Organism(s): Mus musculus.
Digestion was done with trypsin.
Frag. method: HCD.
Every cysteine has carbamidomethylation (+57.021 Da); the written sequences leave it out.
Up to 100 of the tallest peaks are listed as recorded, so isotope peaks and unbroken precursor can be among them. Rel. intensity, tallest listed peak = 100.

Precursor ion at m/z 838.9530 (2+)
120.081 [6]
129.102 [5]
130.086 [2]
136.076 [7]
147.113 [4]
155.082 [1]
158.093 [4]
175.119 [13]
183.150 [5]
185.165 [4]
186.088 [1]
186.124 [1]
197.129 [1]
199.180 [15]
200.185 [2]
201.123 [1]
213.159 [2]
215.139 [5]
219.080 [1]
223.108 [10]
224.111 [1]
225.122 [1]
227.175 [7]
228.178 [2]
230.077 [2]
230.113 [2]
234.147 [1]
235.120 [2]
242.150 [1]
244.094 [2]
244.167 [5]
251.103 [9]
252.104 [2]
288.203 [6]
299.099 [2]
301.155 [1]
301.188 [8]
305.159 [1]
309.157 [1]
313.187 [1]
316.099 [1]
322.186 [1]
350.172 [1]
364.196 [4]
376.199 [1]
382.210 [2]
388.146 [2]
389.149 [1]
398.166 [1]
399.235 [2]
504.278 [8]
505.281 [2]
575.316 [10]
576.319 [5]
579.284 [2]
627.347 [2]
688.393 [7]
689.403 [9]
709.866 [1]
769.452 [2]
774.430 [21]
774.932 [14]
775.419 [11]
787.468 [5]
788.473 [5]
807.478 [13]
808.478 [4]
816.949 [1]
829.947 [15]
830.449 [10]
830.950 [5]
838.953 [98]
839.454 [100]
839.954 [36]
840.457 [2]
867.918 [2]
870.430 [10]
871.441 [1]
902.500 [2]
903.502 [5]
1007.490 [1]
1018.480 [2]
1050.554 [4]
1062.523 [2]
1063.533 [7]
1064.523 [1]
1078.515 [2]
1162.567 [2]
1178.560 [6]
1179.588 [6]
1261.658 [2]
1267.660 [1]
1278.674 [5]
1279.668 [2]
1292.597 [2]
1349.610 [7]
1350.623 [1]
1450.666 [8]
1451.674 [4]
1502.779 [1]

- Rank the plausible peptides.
  ELRVEQDSLLTAFR
Certainty: near certain, 99%
Runners-up: none

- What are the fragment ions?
  p^2 M+1: 839.45
p^2: 838.95
p^2 M+2: 839.95
y13^2: 774.43
p-H2O^2: 829.95
y13^2 M+1: 774.93
y7: 807.48
y1: 175.12
b7: 870.43
p-H2O^2 M+1: 830.45
y10: 1179.59
imm. F: 120.08
p-H2O^2 M+2: 830.95
y11: 1278.67
a2: 215.14
y1-NH3: 158.09
y7 M+1: 808.48
y9: 1050.55
p^2 M+3: 840.46
y11 M+1: 1279.67
b3: 399.24
b3-NH3: 382.21
y10-NH3: 1162.57
y11-NH3: 1261.66
b5: 627.35
b13: 1502.78
y2: 322.19
b2-H2O: 225.12
y2-NH3: 305.16
y3-NH3: 376.20
b11-NH3: 1267.66
Likely also present: LLTGNDCDVLASELR, 2+, precursor 838.42. Ions: b2 227.18, y2 288.20, y4 504.28, y5 575.32, y6 688.39, y7 787.47, y9 1062.52